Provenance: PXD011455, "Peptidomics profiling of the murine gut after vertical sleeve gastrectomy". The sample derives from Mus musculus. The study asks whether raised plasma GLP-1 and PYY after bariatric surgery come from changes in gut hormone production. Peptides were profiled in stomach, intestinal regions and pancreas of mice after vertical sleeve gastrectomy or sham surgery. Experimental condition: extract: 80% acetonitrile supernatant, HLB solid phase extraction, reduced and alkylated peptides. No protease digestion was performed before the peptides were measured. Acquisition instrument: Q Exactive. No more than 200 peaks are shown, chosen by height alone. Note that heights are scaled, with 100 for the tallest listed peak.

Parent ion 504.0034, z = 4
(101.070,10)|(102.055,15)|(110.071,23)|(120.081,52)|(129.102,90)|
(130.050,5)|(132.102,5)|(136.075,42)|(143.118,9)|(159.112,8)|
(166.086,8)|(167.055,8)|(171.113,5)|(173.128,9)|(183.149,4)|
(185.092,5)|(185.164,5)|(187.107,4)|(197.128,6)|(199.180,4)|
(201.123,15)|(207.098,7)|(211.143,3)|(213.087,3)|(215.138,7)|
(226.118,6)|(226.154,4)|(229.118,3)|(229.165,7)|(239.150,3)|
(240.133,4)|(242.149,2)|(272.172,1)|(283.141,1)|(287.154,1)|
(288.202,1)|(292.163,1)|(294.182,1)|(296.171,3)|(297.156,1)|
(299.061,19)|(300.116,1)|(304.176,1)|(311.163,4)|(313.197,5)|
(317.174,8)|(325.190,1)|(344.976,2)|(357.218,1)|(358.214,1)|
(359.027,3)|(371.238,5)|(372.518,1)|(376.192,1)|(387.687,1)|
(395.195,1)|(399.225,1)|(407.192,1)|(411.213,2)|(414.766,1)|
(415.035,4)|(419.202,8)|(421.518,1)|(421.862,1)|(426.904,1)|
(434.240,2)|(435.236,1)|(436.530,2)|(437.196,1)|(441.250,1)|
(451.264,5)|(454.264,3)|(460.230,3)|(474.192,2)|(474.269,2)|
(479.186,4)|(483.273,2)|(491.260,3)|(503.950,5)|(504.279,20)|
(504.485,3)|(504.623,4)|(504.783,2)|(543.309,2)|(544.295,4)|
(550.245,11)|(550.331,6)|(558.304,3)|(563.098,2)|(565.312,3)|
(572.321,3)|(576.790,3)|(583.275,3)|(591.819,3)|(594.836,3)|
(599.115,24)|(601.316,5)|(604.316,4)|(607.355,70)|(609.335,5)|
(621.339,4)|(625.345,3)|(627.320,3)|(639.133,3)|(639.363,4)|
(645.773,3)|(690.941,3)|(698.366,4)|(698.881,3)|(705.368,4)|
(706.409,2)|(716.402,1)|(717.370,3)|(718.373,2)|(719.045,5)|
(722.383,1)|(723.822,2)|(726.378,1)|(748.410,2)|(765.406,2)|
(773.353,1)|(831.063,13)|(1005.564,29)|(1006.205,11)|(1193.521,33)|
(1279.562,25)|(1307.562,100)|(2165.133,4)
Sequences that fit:
1. FRDMVNRC[Carbamidomethyl]NNVGVRIY (confidence 99%)
Modified residues: carbamidomethylation on C8 | Elemental formula: C85H137N29O24S2 | Monoisotopic mass: 2011.9833 Da | Precursor mass error: +0.6 ppm | Backbone bonds with an ion: 9 of 15 | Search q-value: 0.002 | Protein's organism: Mus musculus | Measured neutral mass: 2011.984 Da | Order taken from the database: F1-R2, V5-R7, C8-N9, R14-Y16
Explained peaks: 120.081: F immonium | 136.075: Y immonium | 287.154: b2-NH3+ | 304.176: b2+ | 313.197: GVR internal | 419.202: b3+ | 434.240: y3-NH3+ | 436.530: b10+++ | 451.264: y3+ | 460.230: b7++ | 550.245: b4+ | 550.331: y4+ | 607.355: y5+ | 645.773: b10-NH3++ | 723.822: b12-NH3++ | 773.353: b13-NH3++ | 1193.521: b9+ | 1307.562: b10+